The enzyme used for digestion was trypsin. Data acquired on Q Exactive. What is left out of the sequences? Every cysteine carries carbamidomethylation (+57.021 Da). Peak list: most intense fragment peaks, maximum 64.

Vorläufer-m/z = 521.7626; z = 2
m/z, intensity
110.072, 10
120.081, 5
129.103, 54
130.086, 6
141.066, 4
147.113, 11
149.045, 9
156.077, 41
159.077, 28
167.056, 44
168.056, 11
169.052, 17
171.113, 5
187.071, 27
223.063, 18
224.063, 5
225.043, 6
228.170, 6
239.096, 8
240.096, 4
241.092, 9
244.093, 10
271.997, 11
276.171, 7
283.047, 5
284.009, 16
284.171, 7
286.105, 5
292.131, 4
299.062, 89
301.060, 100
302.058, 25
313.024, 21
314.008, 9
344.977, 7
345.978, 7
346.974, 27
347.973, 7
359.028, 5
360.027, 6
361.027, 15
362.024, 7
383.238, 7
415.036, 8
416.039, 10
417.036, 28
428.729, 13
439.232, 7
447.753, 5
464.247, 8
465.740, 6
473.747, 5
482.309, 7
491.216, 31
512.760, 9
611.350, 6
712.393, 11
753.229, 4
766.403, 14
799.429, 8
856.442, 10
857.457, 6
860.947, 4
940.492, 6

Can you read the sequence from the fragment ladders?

Neutral mass 1041.511 Da (precursor m/z 521.7626, 2+).

Starting from water plus a proton (19.018), the y series reads from the C-terminus:
y1 156.077: +137.059 = H
y2 284.171: +128.094 = K
y3 383.238: +99.067 = V
y4 482.309: +99.071 = V
y5 611.350: +129.041 = E
y6 712.393: +101.043 = T
y7 799.429: +87.036 = S
y8 856.442: +57.013 = G
Step from the last y ion to MH+: 186.08 = a gap (could be W, or A + D, or E + G, in either order)

Take a proton (1.007) as the start and read the b series from the N-terminus:
b 187.071: +186.064 = a gap (could be W, or A + D, or E + G, in either order)
b 244.093: +57.022 = G

Sequence with mass gaps: (186.064 Da)GSTEVVKH.

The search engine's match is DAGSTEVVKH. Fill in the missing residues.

186.064 Da is DA, whose residues add up to 186.064.
The whole peptide comes to 1041.509 Da, against 1041.511 measured.

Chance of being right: 0.99
Interpreted peaks:
ion	m/z
H immonium	110.072
y1	156.077
a2	159.077
b2	187.071
b3	244.093
y2	284.171
y3	383.238
y8²⁺	428.729
y9²⁺	464.247
y4	482.309
parent-H2O²⁺	512.760
y5	611.350
y6	712.393
y7	799.429
y8	856.442